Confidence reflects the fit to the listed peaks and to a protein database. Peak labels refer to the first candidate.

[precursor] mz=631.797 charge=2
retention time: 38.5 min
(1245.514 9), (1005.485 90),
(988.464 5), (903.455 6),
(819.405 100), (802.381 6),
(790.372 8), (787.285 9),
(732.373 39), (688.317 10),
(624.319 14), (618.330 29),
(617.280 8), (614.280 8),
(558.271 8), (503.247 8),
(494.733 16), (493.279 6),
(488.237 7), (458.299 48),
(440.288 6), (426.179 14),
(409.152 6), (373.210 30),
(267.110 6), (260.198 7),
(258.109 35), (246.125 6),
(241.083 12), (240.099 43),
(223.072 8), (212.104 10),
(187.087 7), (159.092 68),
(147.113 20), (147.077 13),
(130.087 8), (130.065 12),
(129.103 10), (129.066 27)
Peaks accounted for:
* 147.113 = y1 +K
* 260.198 = y2 +I
* 458.299 = y4 +PT
* 618.330 = y5 +C[+57.0215]
* 732.373 = y6 +N
* 819.405 = y7 +S
* 1005.485 = y8 +W
* 503.247 = y8^2
* 258.109 = b2 +EQ
* 129.103 = y1-18
* 130.087 = y1-17
* 440.288 = y4-18
* 802.381 = y7-17
* 988.464 = y8-17
* 494.733 = y8-17^2
* 558.271 = y9-18^2
* 240.099 = b2-18
* 241.083 = b2-17
* 426.179 = b3-18
* 787.285 = b6-18
* 159.092 = imm. W
Plausible peptides:
#1 EQWSNC[+57.0215]PTIK (confidence 99%)
Chemical formula: C54H83N15O18S | Calculated mass: 1261.5761 Da | Backbone bonds with an ion: 7 of 9 | From protein: Cathepsin B (Ctsb, G3H0L9) | Position in protein: 88-97 | Observed mass: 1261.579 Da | Stretches of unproven order: E1-Q2, P7-T8
Likely also present: ILEHMPVSNQKPDTDEAEDPEK, charge 4, m/z 631.30; its peaks: y3 373.210, y4 488.237, b4 493.279, y5 617.280, b5 624.319, y6 688.317, y11 1245.514

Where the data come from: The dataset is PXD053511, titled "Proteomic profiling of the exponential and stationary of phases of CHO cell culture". The sample was prepared from Cricetulus griseus. Sample details: strain: CHO-K1GS (non-antibody producing); material: cell pellet; medium: CD FortiCHO with 4 mM L-glutamine; treatment: cycloheximide before harvest; dose: 100 µg/ml for 5 min; time: 96 h (exponential phase). Proteins were subjected to digestion with trypsin. Fragmentation by HCD; spectra measured on Orbitrap Eclipse.